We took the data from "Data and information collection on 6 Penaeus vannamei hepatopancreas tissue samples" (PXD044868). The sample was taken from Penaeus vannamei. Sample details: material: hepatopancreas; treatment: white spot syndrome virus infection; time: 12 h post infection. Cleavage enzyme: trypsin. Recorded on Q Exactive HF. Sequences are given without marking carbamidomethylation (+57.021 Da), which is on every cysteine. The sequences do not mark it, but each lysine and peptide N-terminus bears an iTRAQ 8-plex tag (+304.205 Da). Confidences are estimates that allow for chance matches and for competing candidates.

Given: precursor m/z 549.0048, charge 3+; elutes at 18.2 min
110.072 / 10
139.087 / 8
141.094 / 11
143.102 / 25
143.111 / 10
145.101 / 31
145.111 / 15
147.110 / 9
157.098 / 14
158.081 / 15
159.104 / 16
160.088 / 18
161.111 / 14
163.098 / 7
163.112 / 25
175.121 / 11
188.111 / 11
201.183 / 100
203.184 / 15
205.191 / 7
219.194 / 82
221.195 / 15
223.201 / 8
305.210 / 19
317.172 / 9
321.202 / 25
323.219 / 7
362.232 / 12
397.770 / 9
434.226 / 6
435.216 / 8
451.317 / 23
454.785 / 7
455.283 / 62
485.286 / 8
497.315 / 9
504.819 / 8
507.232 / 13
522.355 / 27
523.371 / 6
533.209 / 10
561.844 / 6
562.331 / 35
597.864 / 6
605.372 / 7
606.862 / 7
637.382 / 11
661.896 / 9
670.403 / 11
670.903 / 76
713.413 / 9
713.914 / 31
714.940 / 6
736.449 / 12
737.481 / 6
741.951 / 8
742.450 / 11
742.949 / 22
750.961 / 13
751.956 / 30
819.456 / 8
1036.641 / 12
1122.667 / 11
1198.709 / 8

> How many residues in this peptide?
7 residues.

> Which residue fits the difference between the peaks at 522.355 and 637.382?
With a residue mass of 115.027, aspartate (D) matches the gap of 115.027.

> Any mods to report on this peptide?
No reportable modification.

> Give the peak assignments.
305.210 whole tag
362.232 b1
397.770 b2²⁺
451.317 y1
455.283 b3²⁺
504.819 b4²⁺
522.355 y2
562.331 b5²⁺
637.382 y3
736.449 y4

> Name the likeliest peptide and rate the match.
GKDVDAK (0.99)